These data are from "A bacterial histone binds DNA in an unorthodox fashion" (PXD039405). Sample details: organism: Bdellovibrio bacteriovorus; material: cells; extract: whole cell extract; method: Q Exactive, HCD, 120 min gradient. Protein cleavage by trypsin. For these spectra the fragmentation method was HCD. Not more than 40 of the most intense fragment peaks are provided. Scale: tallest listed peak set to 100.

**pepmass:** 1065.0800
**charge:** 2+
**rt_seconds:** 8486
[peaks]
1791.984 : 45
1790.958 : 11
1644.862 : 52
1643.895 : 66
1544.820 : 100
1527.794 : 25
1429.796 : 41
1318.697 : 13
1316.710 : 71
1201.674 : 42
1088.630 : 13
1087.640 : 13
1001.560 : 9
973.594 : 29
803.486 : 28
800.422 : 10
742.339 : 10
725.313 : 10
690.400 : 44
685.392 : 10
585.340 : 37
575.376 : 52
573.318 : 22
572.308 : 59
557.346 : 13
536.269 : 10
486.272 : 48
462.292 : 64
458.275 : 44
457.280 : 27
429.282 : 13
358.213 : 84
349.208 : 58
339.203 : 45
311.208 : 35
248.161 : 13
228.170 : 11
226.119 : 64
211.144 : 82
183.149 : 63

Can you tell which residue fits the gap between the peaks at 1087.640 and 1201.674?
The gap is 114.034, which matches asparagine (N), residue mass 114.043.

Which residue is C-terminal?
Lysine, symbol K.

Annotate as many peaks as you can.
1544.820 [y14], 358.213 [PLF internal], 211.144 [PL internal], 1316.710 [y12], 1643.895 [y15], 226.119 [b3], 462.292 [y4], 183.149 [PL-CO internal], 572.308 [PLFVD internal], 349.208 [y3], 575.376 [y5], 486.272 [b5], 339.203 [b4], 458.275 [a5], 690.400 [y6], 1201.674 [y11], 1429.796 [y13], 585.340 [b6], 311.208 [a4], 973.594 [y9], 803.486 [y7], 457.280 [PLFV internal], 1527.794 [y14-NH3], 557.346 [a6], 248.161 [y2], 1087.640 [y10], 1790.958 [y16], 685.392 [PLFVDI internal]

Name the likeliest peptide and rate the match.
1. GAPLFVDIDNNGLLDILTTK: confident, 99%